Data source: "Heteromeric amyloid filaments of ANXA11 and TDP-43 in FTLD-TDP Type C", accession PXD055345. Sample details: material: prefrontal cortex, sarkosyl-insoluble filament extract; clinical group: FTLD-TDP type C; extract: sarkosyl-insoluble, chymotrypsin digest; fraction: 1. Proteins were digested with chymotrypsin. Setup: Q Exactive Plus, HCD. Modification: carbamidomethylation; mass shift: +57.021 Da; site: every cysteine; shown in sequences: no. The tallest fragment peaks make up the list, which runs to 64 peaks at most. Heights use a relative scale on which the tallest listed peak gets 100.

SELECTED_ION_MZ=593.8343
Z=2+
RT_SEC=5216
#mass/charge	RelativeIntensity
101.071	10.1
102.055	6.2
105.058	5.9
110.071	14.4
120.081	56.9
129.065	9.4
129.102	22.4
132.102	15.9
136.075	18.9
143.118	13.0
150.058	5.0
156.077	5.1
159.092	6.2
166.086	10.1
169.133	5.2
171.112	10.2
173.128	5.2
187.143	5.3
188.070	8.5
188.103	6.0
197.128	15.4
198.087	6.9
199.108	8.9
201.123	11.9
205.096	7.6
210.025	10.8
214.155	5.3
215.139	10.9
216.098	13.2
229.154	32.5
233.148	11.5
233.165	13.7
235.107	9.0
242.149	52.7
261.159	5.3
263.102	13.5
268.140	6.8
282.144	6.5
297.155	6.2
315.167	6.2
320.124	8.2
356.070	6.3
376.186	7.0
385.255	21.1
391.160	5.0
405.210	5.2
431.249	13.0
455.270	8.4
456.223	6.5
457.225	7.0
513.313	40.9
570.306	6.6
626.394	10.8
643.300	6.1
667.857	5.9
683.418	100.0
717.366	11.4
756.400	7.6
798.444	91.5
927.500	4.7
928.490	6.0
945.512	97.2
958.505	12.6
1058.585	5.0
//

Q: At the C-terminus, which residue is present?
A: Leucine or isoleucine, symbol L/I.

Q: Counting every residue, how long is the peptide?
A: Peptide length = 11 residues.

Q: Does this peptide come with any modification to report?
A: Negative.

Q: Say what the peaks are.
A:
683.418: y6
945.512: y8
798.444: y7
120.081: imm F
242.149: b3
513.313: y4
229.154: y2
385.255: y3
132.102: y1
233.165: internal IF-28
263.102: internal FD
143.118: internal GI-28
958.505: b9
626.394: y5
171.112: internal GI
101.071: a2
129.065: b2
235.107: internal FD-28
455.270: internal GIQR
320.124: internal FDG
376.186: internal IFD
928.490: y8-17
214.155: a3
261.159: internal IF
927.500: y8-18

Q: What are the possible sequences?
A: GAIFDGIQRPL, high

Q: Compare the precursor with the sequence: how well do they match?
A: Against the calculated m/z of 593.8326, the error is +2.9 ppm.

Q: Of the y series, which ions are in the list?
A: y1, y2, y3, y4, y5, y6, y7 and y8.

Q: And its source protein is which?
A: V-type proton ATPase catalytic subunit A (ATP6V1A, P38606), residues 96 to 106.